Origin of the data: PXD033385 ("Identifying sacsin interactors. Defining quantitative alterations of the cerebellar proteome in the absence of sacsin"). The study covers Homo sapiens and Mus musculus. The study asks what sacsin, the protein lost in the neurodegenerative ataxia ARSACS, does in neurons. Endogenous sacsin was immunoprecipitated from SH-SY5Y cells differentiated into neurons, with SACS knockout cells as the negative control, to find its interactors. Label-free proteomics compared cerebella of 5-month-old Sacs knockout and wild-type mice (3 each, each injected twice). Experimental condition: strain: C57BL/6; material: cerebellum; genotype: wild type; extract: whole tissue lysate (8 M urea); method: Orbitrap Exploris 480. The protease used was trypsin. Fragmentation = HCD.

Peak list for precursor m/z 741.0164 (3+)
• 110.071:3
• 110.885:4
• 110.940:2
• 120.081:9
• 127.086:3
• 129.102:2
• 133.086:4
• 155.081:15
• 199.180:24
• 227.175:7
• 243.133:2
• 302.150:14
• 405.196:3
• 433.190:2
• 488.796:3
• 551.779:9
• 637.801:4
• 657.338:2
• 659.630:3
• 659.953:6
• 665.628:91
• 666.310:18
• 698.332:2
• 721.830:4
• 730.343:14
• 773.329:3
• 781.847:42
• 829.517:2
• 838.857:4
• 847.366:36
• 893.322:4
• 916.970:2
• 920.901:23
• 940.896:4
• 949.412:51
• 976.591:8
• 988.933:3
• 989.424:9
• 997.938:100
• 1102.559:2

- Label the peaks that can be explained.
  {"698.33": "y7+", "1102.56": "y10+", "551.78": "y10++", "637.80": "y12++", "666.31": "y13++", "730.34": "y14++", "781.85": "y15++", "847.37": "y16++", "920.90": "y17++", "949.41": "y18++", "997.94": "y19++", "665.63": "y19+++", "227.18": "b2+", "721.83": "y14-NH3++", "773.33": "y15-NH3++", "838.86": "y16-NH3++", "940.90": "y18-NH3++", "988.93": "y19-H2O++", "989.42": "y19-NH3++", "199.18": "a2+", "127.09": "PG-CO internal", "155.08": "PG internal", "302.15": "PGF internal", "433.19": "PGFM internal", "110.07": "imm(H)", "120.08": "imm(F)"}

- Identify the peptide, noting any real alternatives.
  1) IIPGFMCQGGDFTRHNGTGGR - very strong